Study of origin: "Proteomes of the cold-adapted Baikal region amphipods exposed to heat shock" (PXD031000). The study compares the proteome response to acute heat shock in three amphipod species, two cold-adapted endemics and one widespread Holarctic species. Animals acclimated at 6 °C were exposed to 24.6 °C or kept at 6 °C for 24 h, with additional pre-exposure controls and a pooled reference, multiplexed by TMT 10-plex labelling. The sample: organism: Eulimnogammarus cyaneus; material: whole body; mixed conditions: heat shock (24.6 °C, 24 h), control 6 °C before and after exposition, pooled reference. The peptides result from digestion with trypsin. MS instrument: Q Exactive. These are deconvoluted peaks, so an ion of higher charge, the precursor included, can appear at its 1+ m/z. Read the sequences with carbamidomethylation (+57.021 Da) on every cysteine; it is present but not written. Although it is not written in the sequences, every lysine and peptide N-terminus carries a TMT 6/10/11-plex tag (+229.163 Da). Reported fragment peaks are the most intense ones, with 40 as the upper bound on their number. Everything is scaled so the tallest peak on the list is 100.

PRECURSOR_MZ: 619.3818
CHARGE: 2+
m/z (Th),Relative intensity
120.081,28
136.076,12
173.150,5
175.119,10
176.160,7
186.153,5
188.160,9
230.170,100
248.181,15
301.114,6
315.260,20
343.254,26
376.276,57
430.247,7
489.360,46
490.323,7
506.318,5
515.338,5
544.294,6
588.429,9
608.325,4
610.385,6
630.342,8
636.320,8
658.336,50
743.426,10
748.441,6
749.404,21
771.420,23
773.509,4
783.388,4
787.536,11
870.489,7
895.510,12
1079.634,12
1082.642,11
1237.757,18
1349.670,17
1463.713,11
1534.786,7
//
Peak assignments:
- imm. F, 120.081
- intact tag, 230.170
- a(1), 315.260
- b(1), 343.254
- y(1), 376.276
- y(2), 489.360
- b(2), 490.323
- y(5), 748.441
- b(5), 749.404
- y(6), 895.510
- precursor, 1237.757
Interpretation: IFSGDIK
Confidence: probable, 90%
Calculated mass: 1236.7484 Da | Precursor error: +0.5 ppm | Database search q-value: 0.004 | Order taken from the database: S3-D5